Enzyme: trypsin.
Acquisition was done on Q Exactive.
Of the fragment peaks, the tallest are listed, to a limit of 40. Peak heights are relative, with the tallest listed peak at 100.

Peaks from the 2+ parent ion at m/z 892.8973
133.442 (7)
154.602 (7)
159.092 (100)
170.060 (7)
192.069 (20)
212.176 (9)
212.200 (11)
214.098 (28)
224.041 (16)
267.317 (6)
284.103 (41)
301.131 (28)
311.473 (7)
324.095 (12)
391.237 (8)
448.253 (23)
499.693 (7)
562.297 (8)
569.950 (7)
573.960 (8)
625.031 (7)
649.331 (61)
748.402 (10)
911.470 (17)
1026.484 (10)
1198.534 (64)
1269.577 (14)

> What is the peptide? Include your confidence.
WNTNAGDDYVSNGPFK
Chance of being right: 99%
Runners-up: nothing close

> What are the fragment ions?
159.092: immonium W, 284.103: b2-NH3, 301.131: b2, 391.237: y3, 448.253: y4, 562.297: y5, 649.331: y6, 748.402: y7, 911.470: y8, 1026.484: y9, 1198.534: y11, 1269.577: y12

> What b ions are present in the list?
b2.

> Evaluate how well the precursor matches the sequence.
Theoretical m/z 892.8974; mass error -0.1 ppm.

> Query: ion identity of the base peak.
m/z 159.092 represents immonium W, namely the immonium ion of tryptophan.

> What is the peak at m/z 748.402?
The signal at m/z 748.402 is annotated y7: the last 7 residues (VSNGPFK), charge 1+.